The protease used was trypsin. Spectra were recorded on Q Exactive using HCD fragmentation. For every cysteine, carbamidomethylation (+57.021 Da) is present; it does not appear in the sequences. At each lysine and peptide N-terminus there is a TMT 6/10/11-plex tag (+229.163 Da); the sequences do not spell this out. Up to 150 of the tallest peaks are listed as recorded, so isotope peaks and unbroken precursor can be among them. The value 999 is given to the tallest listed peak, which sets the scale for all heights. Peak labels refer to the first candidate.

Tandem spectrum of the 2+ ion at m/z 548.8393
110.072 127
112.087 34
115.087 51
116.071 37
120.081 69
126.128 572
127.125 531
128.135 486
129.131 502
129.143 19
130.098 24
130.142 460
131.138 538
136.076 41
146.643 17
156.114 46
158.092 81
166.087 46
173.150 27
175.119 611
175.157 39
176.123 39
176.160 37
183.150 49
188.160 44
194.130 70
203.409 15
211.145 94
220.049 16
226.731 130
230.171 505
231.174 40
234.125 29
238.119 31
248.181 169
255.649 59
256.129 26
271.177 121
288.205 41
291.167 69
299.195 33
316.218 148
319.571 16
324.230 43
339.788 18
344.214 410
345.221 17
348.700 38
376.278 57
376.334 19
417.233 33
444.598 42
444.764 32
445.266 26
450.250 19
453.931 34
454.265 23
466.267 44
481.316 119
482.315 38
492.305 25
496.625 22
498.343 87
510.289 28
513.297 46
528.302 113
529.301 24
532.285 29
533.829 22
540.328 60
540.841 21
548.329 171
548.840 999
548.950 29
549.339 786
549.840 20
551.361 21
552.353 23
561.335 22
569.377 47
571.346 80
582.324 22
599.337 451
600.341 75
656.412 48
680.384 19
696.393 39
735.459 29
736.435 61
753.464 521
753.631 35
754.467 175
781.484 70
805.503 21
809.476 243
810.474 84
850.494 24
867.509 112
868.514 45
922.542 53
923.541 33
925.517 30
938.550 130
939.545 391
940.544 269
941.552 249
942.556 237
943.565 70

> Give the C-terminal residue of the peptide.
Arginine, R.

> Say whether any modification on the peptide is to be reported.
No, nothing to report.

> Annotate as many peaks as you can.
imm R-NH3 at 112.087 | reporter at 126.128 | reporter at 127.125 | reporter at 128.135 | reporter at 129.131 | reporter at 129.143 | reporter at 130.142 | reporter at 131.138 | y1-NH3 at 158.092 | y1 at 175.119 | y1 isotope at 176.123 | int(PL-CO) at 183.150 | int(PL) at 211.145 | tag ion at 230.171 | tag ion isotope at 231.174 | int(PSA-H2O) at 238.119 | int(PSA) at 256.129 | y2-NH3 at 271.177 | y2 at 288.205 | a1 at 316.218 | int(PLI) at 324.230 | b1 at 344.214 | b1 isotope at 345.221 | int(PSAPL) at 466.267 | y4-NH3 at 481.316 | y4-NH3 isotope at 482.315 | y4 at 498.343 | b3-H2O at 510.289 | b3 at 528.302 | b3 isotope at 529.301 | p-NH3(2+) at 540.328 | p(2+) at 548.840 | p(2+) isotope at 549.339 | p(2+) 2nd isotope at 549.840 | y5-NH3 at 552.353 | y5 at 569.377 | a4 at 571.346 | b4 at 599.337 | b4 isotope at 600.341 | y6 at 656.412 | b5 at 696.393 | y7-H2O at 735.459 | y7-NH3 at 736.435 | y7 at 753.464 | y7 isotope at 754.467 | a6 at 781.484 | b6 at 809.476 | b6 isotope at 810.474

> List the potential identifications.
NPSAPLIR
Confidence: good

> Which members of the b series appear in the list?
b1, b3, b4, b5 and b6.

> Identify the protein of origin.
(thale cress) hypothetical protein (AT9943_LOCUS4530, A0A7G2E270), residues 92 to 99; the same sequence is also encoded elsewhere (other genes: 1).

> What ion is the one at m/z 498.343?
The ion y4 gives the peak at m/z 498.343; it corresponds to the last 4 residues (PLIR), charge 1+.

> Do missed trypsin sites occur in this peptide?
None were missed.